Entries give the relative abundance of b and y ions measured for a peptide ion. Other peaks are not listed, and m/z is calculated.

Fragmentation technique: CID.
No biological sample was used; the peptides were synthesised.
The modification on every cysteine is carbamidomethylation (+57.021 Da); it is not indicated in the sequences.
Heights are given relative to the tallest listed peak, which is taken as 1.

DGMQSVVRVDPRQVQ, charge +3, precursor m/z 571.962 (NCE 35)
246.145 0.020 "y2", 304.096 0.180 "b3", 314.182 0.120 "y5^2+", 371.696 0.100 "y6^2+", 421.230 0.010 "y7^2+",
432.155 0.100 "b4", 437.216 0.150 "b8^2+", 486.750 0.090 "b9^2+", 499.281 0.400 "y8^2+", 519.187 0.060 "b5",
530.305 0.020 "y4", 544.264 0.630 "b10^2+", 548.815 0.880 "y9^2+", 598.349 0.410 "y10^2+", 618.255 0.080 "b6",
627.357 0.880 "y5", 641.865 1.000 "y11^2+", 670.841 0.020 "b12^2+", 705.894 0.900 "y12^2+", 717.324 0.100 "b7",
734.870 0.070 "b13^2+", 742.384 0.140 "y6", 771.414 0.100 "y13^2+", 784.404 0.860 "b14^2+", 841.453 0.050 "y7",
873.425 0.020 "b8", 972.493 0.010 "b9", 997.554 0.030 "y8", 1087.520 0.050 "b10"

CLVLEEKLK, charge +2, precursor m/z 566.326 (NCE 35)
260.197 0.060 "y2", 274.122 0.410 "b2", 373.190 0.610 "b3", 380.234 0.020 "y6^2+", 388.292 0.120 "y3",
429.768 0.050 "y7^2+", 436.731 0.030 "b7^2+", 486.274 0.080 "b4", 493.273 0.070 "b8^2+", 517.334 0.170 "y4",
615.317 0.070 "b5", 646.377 0.370 "y5", 744.360 0.090 "b6", 759.461 1.000 "y6", 858.529 0.940 "y7",
872.455 0.040 "b7", 971.614 0.030 "y8", 985.539 0.180 "b8"

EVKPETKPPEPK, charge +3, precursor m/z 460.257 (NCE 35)
244.166 0.100 "y2", 284.160 0.080 "y5^2+", 398.732 0.280 "y7^2+", 454.266 1.000 "b4", 470.261 0.010 "y4",
511.779 0.040 "y9^2+", 567.314 0.140 "y5", 568.303 0.100 "b10^2+", 575.827 0.030 "y10^2+", 583.309 0.030 "b5",
616.830 0.040 "b11^2+"

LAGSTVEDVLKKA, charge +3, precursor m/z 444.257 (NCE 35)
185.128 0.110 "b2", 242.150 0.020 "b3", 279.702 0.020 "y5^2+", 329.182 0.050 "b4", 337.216 0.050 "y6^2+",
401.737 0.020 "y7^2+", 430.230 0.340 "b5", 451.271 0.010 "y8^2+", 501.795 0.050 "y9^2+", 529.298 0.080 "b6",
545.311 0.060 "y10^2+", 557.311 0.040 "b11^2+", 558.397 0.100 "y5", 573.822 1.000 "y11^2+", 609.340 0.430 "y12^2+",
621.359 0.050 "b12^2+", 658.341 0.040 "b7", 673.424 0.050 "y6", 773.368 0.010 "b8"

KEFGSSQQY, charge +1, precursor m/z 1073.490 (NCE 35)
310.140 0.020 "y2", 405.213 0.040 "b3", 438.198 0.050 "y3", 462.235 0.090 "b4", 525.230 0.060 "y4",
549.267 0.190 "b5", 612.262 0.030 "y5", 636.299 0.240 "b6", 669.284 0.090 "y6", 764.357 0.640 "b7",
816.352 0.630 "y7", 892.416 1.000 "b8", 945.395 0.160 "y8"